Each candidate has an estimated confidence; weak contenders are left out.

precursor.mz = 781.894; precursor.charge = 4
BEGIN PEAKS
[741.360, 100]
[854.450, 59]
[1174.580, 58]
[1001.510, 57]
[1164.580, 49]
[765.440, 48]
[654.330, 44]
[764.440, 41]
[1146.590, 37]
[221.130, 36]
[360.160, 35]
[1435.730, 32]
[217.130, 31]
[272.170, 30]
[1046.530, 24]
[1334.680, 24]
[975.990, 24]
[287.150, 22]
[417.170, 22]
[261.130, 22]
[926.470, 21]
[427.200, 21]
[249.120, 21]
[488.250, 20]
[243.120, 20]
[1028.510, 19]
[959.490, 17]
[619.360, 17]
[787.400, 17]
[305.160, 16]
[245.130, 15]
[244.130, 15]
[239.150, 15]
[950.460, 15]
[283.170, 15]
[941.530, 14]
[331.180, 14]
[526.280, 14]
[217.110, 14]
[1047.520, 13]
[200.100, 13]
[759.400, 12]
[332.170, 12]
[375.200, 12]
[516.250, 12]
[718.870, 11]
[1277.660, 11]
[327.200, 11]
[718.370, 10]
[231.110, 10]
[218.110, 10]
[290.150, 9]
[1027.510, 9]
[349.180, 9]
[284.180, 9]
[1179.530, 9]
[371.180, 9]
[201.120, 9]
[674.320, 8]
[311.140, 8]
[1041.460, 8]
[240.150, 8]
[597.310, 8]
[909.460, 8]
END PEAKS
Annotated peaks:
290.15  y2 +DR
427.20  y3 +H
526.28  y4 +V
597.31  y5 +A
654.33  y6 +G
741.36  y7 +S
371.18  y7++
854.45  y8 +L
1001.51  y9 +F
1164.58  y10 +Y
1277.66  y11 +L
1334.68  y12 +G
1435.73  y13 +T
718.37  y13++
975.99  y18++
249.12  b2 +FT
619.36  b5 +TIR
959.49  b8 +PNE
1046.53  b9 +S
1174.58  b10 +Q
759.40  y14-NH3++
787.40  y15-H2O++
231.11  b2-H2O
1028.51  b9-H2O
221.13  a2
1146.59  a10
245.13  internal PF
311.14  internal YF
718.87  y13++ M+1
Proposed sequence: FTTIRPNESQPFDGVTGLYFLSGAVHDR
ID confidence: near certain
Calculated mass: 3123.5414 Da | Bond coverage: 17 of 27 | Protein match: WD repeat-containing protein 43 (Wdr43, G3V920) | Residues: 216-243 | Observed mass: 3123.547 Da | Order not shown by the fragments: F1-T2, T3-R5, P6-E8, P11-V15, D27-R28

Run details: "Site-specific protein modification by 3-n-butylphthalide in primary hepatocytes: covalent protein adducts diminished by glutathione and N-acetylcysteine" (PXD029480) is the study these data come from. The sample comes from Rattus norvegicus. Proteins were subjected to digestion with trypsin. For these measurements the instrument was Q Exactive HF-X.